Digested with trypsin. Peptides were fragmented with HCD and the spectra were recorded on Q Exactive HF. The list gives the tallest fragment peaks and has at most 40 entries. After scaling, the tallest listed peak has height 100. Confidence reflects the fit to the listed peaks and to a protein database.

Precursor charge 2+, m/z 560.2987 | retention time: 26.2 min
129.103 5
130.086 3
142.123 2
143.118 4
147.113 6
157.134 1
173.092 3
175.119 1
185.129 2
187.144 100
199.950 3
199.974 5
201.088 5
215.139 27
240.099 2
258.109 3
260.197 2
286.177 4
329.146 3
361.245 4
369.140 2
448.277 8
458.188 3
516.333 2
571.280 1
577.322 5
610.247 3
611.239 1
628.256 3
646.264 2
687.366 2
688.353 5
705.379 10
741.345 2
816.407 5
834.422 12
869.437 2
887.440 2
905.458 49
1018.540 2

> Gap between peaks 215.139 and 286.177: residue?
The peaks are 71.038 apart, matching alanine (A) with residue mass 71.037.

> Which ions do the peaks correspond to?
147.11: y1 +K
260.20: y2 +I
361.25: y3 +T
448.28: y4 +S
577.32: y5 +E
705.38: y6 +Q
834.42: y7 +E
905.46: y8 +A
1018.54: y9 +L
215.14: b2 +TL
286.18: b3 +A
129.10: y1-H2O
130.09: y1-NH3
687.37: y6-H2O
688.35: y6-NH3
816.41: y7-H2O
887.44: y8-H2O
741.35: b7-H2O
187.14: a2
157.13: LA-CO internal
173.09: AE-CO internal
185.13: LA internal
201.09: AE internal
240.10: EQ-H2O internal
258.11: EQ internal
329.15: AEQ internal
458.19: AEQE internal

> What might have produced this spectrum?
TLAEQESTIK
Certainty: 0.99
Other candidates: none in contention

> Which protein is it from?
Protein disulfide-isomerase (GEV33_011482, A0A8J6HC11), residues 72 to 81.